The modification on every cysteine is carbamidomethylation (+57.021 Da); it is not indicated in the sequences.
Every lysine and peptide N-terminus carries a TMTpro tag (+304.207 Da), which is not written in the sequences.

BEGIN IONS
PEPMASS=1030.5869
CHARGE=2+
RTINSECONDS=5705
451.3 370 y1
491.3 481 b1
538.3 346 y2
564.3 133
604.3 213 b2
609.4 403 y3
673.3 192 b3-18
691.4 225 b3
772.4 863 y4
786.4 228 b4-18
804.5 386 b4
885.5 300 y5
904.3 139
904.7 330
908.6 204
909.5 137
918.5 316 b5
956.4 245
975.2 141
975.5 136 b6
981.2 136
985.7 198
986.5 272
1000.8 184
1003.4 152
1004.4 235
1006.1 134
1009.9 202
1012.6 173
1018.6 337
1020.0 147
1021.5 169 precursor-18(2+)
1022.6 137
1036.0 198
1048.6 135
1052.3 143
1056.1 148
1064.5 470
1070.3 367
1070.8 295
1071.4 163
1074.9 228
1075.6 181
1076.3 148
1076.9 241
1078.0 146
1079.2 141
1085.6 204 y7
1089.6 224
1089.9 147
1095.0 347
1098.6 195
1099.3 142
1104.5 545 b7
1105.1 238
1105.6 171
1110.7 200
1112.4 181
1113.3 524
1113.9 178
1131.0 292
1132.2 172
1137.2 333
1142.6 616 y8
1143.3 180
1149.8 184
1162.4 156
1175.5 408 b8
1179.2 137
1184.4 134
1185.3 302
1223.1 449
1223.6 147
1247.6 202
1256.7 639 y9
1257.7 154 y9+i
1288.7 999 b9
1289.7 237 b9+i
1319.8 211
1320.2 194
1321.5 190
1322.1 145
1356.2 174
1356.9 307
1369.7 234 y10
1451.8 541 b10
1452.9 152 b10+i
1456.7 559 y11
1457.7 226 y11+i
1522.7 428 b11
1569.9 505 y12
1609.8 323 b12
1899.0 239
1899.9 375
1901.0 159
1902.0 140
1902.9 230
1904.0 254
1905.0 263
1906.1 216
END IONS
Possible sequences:
- WLSINGEAIYASK (99%)
Modified residues: only the fixed ones
Molecular formula: C83[13C]14H152N18[15N]4O26
Calculated monoisotopic mass: 2059.1599 Da
Error: -0.3 ppm
Intensity explained: 43%
Bonds covered: 12 of 12
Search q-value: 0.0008
Residues whose order the peaks leave open: none

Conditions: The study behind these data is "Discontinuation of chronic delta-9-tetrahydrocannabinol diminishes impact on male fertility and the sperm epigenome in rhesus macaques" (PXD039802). Origin (species): Macaca mulatta. Seminal fluid proteins digested on S-Trap micro with trypsin, labelled with TMTpro 18-plex in two plexes with pooled references; 2D reversed-phase fractionation (20 fractions), 140-min LC, Orbitrap Fusion SPS-MS3. Conditions of this sample: run type: fraction series; material: seminal fluid; mixed conditions: pre-THC, moderate THC, heavy THC and post-discontinuation samples plus pooled reference. The proteins were cleaved with trypsin. The mass spectrometer was Orbitrap Fusion. MS2 resolution: low (0.5 m/z tolerance).